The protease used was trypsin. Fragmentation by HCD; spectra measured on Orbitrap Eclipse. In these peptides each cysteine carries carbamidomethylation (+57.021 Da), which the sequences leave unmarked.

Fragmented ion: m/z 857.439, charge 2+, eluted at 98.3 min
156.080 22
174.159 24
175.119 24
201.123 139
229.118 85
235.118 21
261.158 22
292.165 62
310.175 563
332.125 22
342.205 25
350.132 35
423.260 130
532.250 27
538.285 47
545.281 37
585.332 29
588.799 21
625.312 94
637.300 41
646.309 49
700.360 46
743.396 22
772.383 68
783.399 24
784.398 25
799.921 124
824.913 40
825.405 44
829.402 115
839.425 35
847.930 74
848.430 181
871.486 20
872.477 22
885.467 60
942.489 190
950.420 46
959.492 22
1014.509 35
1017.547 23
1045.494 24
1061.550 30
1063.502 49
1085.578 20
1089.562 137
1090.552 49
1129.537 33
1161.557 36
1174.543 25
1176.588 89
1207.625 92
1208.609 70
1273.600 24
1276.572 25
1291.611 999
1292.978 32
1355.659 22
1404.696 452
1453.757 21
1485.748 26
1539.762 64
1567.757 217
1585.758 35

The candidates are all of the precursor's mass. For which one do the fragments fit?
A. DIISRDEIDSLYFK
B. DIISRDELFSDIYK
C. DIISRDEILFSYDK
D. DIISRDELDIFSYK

Answer: B
The counts of b and y ions that match are 15 for A, 24 for B, 15 for C and 17 for D.

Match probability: 99%
Fragment assignments: y2 +YK at 310.175; y3 +I at 423.260; y4 +D at 538.285; y5 +S at 625.312; y6 +F at 772.383; y7 +L at 885.467; y8 +E at 1014.509; y9 +D at 1129.537; y12 +ISR at 1485.748; y13^2 +I at 799.921; b2 +DI at 229.118; b3 +I at 342.205; b5 +SR at 585.332; b6 +D at 700.360; b7 +E at 829.402; b8 +L at 942.489; b9 +F at 1089.562; b9^2 at 545.281; b10 +S at 1176.588; b10^2 at 588.799; b11 +D at 1291.611; b11^2 at 646.309; b12 +I at 1404.696; b13 +Y at 1567.757; y2-H2O at 292.165; y11-NH3 at 1355.659; b11-H2O at 1273.600; b11-H2O^2 at 637.300; a2 at 201.123; a13 at 1539.762; p-H2O^2 at 848.430; int(LF) at 261.158; int(FSD-H2O) at 332.125; int(FSD) at 350.132